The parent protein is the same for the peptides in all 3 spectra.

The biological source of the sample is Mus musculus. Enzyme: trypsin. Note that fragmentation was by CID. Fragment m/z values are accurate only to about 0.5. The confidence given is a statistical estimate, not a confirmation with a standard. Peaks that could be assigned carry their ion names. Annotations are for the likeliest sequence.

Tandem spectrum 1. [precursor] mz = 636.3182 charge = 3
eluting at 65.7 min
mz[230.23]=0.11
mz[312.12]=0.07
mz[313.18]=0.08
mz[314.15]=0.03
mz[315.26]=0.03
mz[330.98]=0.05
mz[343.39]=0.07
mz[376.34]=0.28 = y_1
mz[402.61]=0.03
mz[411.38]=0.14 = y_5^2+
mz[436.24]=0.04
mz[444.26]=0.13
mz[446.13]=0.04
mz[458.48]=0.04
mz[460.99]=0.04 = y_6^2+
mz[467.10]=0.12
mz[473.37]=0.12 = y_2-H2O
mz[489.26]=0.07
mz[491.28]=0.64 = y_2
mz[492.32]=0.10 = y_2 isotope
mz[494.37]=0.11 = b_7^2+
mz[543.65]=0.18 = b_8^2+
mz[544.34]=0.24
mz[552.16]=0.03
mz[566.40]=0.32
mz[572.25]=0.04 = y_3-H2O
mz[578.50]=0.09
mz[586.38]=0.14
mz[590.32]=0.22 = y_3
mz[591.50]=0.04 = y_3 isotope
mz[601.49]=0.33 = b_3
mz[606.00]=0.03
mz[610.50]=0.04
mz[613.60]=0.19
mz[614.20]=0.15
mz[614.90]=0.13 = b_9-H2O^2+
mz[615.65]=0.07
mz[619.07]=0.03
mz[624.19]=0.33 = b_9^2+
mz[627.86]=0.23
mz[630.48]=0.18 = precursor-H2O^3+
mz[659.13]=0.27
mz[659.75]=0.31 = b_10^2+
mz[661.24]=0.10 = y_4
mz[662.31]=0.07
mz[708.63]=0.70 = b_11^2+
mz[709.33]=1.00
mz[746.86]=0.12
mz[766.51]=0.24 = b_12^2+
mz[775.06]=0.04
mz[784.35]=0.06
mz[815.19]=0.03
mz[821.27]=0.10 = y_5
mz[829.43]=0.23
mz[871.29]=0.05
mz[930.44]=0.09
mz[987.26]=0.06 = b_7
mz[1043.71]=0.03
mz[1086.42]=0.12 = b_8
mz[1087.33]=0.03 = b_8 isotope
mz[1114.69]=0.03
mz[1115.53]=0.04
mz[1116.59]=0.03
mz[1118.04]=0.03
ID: [TMT6plex]-NC[Carbamidomethyl]PEDAAVC[Carbamidomethyl]AVDK[TMT6plex] [very high]

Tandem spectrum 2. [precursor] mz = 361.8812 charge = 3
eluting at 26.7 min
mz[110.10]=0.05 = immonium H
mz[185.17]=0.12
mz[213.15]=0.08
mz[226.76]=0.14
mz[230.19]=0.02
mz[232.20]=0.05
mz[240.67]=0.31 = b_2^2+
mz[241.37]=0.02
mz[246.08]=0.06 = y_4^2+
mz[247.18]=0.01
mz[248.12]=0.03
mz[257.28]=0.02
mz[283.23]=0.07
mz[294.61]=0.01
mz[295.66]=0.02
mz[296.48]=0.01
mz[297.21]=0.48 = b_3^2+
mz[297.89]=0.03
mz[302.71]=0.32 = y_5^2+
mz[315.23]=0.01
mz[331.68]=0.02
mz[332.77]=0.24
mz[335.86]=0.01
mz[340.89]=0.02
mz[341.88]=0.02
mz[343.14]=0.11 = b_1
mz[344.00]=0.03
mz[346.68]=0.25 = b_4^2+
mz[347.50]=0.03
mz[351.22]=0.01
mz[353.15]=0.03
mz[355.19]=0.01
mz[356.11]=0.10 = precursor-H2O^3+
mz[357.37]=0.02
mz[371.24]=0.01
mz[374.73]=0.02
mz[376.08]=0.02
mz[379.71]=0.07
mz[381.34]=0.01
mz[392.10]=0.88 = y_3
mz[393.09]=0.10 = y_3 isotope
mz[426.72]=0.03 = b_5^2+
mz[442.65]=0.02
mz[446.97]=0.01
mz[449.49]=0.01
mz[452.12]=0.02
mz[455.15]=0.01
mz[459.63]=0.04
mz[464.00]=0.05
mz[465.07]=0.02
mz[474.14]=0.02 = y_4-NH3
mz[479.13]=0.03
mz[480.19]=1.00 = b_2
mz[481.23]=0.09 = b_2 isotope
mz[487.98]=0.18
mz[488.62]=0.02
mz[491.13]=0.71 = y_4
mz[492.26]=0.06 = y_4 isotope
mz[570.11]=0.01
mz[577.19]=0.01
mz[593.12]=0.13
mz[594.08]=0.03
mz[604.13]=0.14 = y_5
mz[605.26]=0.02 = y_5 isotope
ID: [TMT6plex]-IHLVC[Carbamidomethyl]GR [very high]

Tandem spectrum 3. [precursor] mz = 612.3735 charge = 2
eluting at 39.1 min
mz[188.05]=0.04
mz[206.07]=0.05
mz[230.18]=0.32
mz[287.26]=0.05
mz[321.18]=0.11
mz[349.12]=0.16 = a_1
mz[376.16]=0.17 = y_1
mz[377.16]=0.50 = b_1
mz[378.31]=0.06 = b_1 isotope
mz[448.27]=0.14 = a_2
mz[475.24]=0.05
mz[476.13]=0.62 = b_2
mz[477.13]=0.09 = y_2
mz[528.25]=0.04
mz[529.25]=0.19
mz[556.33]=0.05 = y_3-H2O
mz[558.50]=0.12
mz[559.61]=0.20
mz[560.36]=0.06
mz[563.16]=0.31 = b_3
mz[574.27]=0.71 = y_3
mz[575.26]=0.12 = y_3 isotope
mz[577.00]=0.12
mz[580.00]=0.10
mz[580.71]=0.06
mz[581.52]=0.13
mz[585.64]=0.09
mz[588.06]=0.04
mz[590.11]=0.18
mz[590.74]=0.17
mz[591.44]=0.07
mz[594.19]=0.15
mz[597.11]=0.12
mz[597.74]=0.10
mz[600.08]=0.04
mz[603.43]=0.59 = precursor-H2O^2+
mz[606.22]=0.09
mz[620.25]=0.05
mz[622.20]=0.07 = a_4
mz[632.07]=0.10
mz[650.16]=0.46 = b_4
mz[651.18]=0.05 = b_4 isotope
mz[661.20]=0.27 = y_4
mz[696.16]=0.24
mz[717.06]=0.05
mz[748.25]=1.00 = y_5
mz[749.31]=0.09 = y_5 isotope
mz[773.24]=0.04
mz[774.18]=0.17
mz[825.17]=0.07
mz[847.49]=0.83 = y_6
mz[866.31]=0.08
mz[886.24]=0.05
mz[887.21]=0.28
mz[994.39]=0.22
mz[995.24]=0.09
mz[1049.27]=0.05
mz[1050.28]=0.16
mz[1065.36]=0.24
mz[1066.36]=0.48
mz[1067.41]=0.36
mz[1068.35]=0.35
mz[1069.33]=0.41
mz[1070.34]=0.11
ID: [TMT6plex]-FVSSPTK[TMT6plex] [very high]

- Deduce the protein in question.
  Cation-independent mannose-6-phosphate receptor (Igf2r, Q07113).